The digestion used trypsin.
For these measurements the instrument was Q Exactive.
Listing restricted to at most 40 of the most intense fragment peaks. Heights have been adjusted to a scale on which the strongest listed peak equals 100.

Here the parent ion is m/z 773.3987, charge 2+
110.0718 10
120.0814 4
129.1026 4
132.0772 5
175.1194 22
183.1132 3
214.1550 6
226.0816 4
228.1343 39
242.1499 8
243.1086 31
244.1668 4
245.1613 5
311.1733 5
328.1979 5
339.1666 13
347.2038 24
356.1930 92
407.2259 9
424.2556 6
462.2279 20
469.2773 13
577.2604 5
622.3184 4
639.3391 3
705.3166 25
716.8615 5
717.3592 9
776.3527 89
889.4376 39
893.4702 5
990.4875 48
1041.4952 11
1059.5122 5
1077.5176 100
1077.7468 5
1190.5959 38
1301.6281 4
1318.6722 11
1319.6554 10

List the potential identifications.
INQLSTIAQDDATR
Confidence: near certain

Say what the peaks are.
{"175.12": "y1", "214.16": "int QL-CO", "228.13": "b2", "242.15": "int QL", "243.11": "int NQ", "328.20": "a3", "339.17": "b3-NH3", "347.20": "y3", "356.19": "b3", "462.23": "y4", "469.28": "b4", "577.26": "y5", "705.32": "y6", "716.86": "y13^2", "776.35": "y7", "889.44": "y8", "990.49": "y9", "1059.51": "y10-H2O", "1077.52": "y10", "1190.60": "y11", "1301.63": "y12-NH3", "1318.67": "y12"}

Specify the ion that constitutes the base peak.
The peak at m/z 1077.5176 is y10: the last 10 residues (STIAQDDATR), charge 1+.

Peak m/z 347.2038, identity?
m/z 347.2038 is identified as y3, representing the last 3 residues (ATR), charge 1+.

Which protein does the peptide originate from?
Capsule polysaccharide export protein-like protein (Pden_2126, A1B3X4), residues 447 to 460 (not unique: other genes encoding it, 1).